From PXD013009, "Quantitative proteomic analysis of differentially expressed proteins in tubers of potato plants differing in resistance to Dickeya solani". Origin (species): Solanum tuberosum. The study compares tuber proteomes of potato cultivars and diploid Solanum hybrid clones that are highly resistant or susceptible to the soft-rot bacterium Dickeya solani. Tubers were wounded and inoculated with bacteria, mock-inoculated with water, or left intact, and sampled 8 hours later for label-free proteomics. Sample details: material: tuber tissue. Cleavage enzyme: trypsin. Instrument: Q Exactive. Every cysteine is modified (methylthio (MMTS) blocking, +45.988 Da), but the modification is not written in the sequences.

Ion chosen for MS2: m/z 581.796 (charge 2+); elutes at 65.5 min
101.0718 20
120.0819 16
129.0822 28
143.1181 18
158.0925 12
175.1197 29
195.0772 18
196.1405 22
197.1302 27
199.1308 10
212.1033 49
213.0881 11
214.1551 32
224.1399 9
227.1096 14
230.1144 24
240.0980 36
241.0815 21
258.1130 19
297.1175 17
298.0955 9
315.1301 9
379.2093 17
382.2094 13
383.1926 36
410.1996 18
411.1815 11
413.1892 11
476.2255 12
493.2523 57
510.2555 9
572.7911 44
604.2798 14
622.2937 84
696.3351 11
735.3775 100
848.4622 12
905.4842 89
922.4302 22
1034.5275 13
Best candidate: QEGLLENGFR
Probability: 99%
PTMs: none
Calculated monoisotopic mass: 1161.5778 Da
Stretches of unproven order: G8-F9
Fragment matches: a1 at 101.07, imm. F at 120.08, y1-NH3 at 158.09, y1 at 175.12, a2 at 230.11, b2-H2O at 240.10, b2-NH3 at 241.08, b3-H2O at 297.12, b3 at 315.13, y3 at 379.21, b4-H2O at 410.20, y4-NH3 at 476.23, y4 at 493.25, precursor-H2O++ at 572.79, y5-H2O at 604.28, y5 at 622.29, y6 at 735.38, y7 at 848.46, y8 at 905.48, y9 at 1034.53